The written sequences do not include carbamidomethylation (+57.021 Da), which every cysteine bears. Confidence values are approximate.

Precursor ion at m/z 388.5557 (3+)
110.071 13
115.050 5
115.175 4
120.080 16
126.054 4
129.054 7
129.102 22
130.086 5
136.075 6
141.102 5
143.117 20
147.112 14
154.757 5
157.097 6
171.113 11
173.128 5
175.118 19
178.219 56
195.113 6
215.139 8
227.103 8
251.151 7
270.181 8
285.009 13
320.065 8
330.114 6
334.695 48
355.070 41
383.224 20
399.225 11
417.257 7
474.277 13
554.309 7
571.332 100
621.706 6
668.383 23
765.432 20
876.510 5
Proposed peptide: VGLEPPPGK(+114.04)R 99%
Calculated mass: 1162.6459 Da; Error: -0.5 ppm; Explained intensity: 59%; Bonds covered: 8 of 9; Protein: Cancer-related nucleoside-triphosphatase (NTPCR, Q9BSD7); Measured neutral mass: 1162.645 Da; Order taken from the database: V1-G2
Interpreted peaks:
175.118,y1
417.257,y2
474.277,y3
571.332,y4
668.383,y5
334.695,y5(2+)
765.432,y6
383.224,y6(2+)
157.097,b2
270.181,b3
399.225,b4
554.309,y4-NH3
129.102,a2
143.117,GL-CO internal
171.113,GL internal
195.113,PP internal
227.103,EP internal

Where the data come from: Sample: Homo sapiens. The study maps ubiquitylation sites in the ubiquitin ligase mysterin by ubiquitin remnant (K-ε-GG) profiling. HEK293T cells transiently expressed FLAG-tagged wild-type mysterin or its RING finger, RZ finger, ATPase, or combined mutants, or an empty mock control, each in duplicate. Sample conditions: strain: HEK293T; material: cells; genotype: mysterin wild type overexpression; extract: K-ε-GG ubiquitin remnant peptide enrichment. Digest: trypsin. Measured on Orbitrap Fusion Lumos (HCD).